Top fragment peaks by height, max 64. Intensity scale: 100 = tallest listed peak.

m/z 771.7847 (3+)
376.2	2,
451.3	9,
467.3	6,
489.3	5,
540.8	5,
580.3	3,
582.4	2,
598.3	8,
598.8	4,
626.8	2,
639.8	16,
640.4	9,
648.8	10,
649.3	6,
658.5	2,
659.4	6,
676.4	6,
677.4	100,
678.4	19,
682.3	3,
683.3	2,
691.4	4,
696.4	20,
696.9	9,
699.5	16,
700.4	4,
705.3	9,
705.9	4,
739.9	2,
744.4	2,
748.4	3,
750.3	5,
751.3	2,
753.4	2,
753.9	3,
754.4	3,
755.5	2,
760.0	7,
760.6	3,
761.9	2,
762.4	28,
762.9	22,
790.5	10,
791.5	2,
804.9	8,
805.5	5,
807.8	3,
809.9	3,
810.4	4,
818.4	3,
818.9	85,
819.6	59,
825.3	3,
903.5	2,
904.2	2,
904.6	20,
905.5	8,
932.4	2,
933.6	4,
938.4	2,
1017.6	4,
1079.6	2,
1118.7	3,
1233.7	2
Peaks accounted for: 376.2 b1, 451.3 y1, 467.3 b6²⁺, 489.3 b2, 540.8 b7²⁺, 580.3 y2, 598.3 b8²⁺, 639.8 b9-H2O²⁺, 648.8 b9²⁺, 659.4 y3-H2O, 677.4 y3, 678.4 y3 isotope, 696.4 b10-H2O²⁺, 699.5 b4, 700.4 b4 isotope, 705.3 b10²⁺, 762.4 b11²⁺, 790.5 y4, 791.5 y4 isotope, 818.9 b12²⁺, 904.6 y5, 905.5 y5 isotope, 933.6 b6, 1017.6 y6, 1118.7 y7, 1233.7 y8
Candidate: (tmtpro)-ALPLPHFDTINLPEK(tmtpro), 99%
Mods: a TMTpro tag on the N-terminus and a TMTpro tag on K15
Elemental formula: C96[13C]14H175N21[15N]4O28
Monoisotopic mass: 2312.3389 Da
Share of listed intensity explained: 66%
Backbone bonds with an ion: 12 of 14
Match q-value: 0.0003
Protein match: Targeting protein for Xklp2 (TPX2, Q9ULW0)
Species: Homo sapiens
Order taken from the database: P3-L4, P5-H6

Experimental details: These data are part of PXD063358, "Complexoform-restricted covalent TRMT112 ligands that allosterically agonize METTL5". The sample under study is from Homo sapiens. The sample: strain: Ramos; material: cells; extract: streptavidin enrichment of probe-labelled proteins (protein-directed ABPP); method: TMT multiplex, MS3, Orbitrap; multiplexed conditions: DMSO or competitors FWG-1A, FWG-1B, FWG-2A, FWG-2B (50 µM, 3 h) followed by alkyne probes FWG-3A, FWG-3B, FWG-4A, FWG-4B (10 µM, 1 h); fraction: 09. The protease used was trypsin. Peptide fragmentation: CID. Fragment m/z values are accurate only to about 0.5.